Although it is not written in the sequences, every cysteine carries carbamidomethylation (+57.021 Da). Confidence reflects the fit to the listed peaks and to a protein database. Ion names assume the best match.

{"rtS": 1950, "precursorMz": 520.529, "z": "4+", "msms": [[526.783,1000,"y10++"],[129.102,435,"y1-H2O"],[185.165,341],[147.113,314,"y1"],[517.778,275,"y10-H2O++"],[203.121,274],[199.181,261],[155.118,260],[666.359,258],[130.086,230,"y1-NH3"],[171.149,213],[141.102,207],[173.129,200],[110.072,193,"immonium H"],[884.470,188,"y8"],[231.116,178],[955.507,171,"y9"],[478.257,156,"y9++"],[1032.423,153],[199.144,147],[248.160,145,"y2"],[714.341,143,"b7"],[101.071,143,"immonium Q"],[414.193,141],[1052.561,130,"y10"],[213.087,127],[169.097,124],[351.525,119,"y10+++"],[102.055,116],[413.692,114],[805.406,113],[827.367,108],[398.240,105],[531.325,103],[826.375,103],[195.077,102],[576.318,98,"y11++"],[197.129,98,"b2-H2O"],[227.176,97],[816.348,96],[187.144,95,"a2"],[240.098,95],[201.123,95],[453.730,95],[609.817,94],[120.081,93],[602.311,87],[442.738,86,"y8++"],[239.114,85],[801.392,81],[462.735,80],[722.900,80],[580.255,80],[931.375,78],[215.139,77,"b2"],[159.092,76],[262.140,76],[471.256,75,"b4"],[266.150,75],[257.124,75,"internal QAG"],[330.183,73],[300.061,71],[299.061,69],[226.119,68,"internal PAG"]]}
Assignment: LTQQAGDLTVPAGGQRTHTK, probable
Modifications: none
Monoisotopic mass: 2078.0869 Da
Bond coverage: 9 of 19
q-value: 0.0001
Organism: Mus musculus
Neutral mass: 2078.087 Da
Order taken from the database: L1-T2, A5-D7, L8-T9, G13-H18

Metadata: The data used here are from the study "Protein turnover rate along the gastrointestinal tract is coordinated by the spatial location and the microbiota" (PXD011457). Taxon: Mus musculus. The sample: fraction: SAX fraction pH 11. Proteolytic enzyme: trypsin. Spectra were acquired by HCD fragmentation.